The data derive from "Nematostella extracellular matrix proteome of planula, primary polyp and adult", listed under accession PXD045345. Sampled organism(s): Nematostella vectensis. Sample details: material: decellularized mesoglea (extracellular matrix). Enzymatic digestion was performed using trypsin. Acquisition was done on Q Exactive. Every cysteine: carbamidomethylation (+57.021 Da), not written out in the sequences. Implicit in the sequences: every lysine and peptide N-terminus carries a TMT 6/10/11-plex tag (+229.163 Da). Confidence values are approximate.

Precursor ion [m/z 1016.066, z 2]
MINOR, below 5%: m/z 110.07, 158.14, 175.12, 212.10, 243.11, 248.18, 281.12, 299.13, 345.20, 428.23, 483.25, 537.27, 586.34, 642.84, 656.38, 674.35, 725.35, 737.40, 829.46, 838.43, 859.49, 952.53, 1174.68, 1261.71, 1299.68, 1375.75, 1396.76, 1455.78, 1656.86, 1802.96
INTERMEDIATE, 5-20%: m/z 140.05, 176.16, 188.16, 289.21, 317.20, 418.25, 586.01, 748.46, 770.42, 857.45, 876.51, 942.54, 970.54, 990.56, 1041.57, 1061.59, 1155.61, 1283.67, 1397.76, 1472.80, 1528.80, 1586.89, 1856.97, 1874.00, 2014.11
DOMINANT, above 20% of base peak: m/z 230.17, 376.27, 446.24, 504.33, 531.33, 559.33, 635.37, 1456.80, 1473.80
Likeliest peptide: SELPNSLANQIMQK
Estimated confidence: confident
PTMs: only the fixed ones
Monoisotopic mass: 2030.1236 Da
Matched intensity: 74%
Bonds covered: 13 of 13
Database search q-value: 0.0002
Protein's organism: Nematostella vectensis
Explained peaks: 212.10: internal PN, 230.17: intact tag, 243.11: internal NQ, 281.12: internal PNS-H2O, 289.21: a1, 299.13: internal PNS, 317.20: b1, 376.27: y1, 418.25: a2, 428.23: b2-H2O, 446.24: b2, 483.25: internal PNSLA, 504.33: y2, 531.33: a3, 559.33: b3, 635.37: y3, 656.38: b4, 748.46: y4, 770.42: b5, 829.46: a6, 857.45: b6, 859.49: y5-NH3, 876.51: y5, 942.54: a7, 952.53: b7-H2O, 970.54: b7, 990.56: y6, 1041.57: b8, 1061.59: y7, 1155.61: b9, 1174.68: y8, 1261.71: y9, 1283.67: b10, 1375.75: y10, 1396.76: b11, 1455.78: y11-NH3, 1472.80: y11